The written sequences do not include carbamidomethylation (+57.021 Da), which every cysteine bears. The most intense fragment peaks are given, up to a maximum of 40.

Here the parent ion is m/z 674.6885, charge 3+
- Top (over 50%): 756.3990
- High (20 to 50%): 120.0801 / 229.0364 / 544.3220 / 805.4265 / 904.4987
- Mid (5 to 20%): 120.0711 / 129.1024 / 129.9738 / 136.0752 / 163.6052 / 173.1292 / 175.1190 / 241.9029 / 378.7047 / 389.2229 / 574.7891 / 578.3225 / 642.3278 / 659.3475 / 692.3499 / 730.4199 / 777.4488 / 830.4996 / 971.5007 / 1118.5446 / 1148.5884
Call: ANAALHNIVFSQPDQGLAR
Est. probability: 90%
Explained intensity: 62%
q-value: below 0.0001
Protein's organism: Homo sapiens
Measured neutral mass: 2021.044 Da
Stretches of unproven order: A1-N7, S11-Q12, Q15-A18
Assigned peaks: 120.0801 [imm(F)] | 175.1190 [y1] | 378.7047 [y7²⁺] | 544.3220 [y5] | 642.3278 [y6-NH3] | 659.3475 [y6] | 692.3499 [b7] | 756.3990 [y7] | 805.4265 [b8] | 904.4987 [b9] | 971.5007 [y9] | 1118.5446 [y10]

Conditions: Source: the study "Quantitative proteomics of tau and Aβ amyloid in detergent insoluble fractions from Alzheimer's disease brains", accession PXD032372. The biological source of the sample is Homo sapiens. Recorded for this sample: material: frontal cortex; clinical group: Alzheimer's disease. Peptides were generated by digestion with trypsin. Instrument: Orbitrap Eclipse; fragmentation: HCD.